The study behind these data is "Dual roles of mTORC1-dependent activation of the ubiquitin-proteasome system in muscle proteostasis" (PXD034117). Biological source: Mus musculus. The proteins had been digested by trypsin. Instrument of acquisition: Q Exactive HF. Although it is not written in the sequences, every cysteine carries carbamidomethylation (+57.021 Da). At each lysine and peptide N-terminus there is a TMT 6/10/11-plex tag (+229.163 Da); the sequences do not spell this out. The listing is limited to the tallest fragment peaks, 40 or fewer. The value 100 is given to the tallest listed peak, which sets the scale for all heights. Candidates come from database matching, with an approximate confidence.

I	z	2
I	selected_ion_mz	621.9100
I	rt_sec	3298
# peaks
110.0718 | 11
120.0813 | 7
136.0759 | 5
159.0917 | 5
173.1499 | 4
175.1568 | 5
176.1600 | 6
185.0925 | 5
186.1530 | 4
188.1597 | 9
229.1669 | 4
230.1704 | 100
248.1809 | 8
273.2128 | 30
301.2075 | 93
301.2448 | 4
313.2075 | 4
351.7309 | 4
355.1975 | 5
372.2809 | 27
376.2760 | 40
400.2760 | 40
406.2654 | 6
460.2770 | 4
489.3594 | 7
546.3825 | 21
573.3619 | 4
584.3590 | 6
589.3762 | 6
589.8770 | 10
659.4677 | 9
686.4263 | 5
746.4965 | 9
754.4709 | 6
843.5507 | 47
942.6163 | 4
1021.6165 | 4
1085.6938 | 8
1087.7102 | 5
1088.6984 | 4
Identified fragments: 376.2760 = y1, 489.3594 = y2, 546.3825 = y3, 659.4677 = y4, 746.4965 = y5, 843.5507 = y6, 400.2760 = b2, 584.3590 = b4, 754.4709 = b6, 372.2809 = a2, 355.1975 = PSLG internal, 230.1704 = intact tag
Shortlist:
* GIPSLGIK [very likely]
Theoretical neutral mass: 1241.8113 Da
Error: -4.7 ppm
Bonds covered: 6 of 7
Species: Mus musculus
Residues the ladder does not order: G1-I2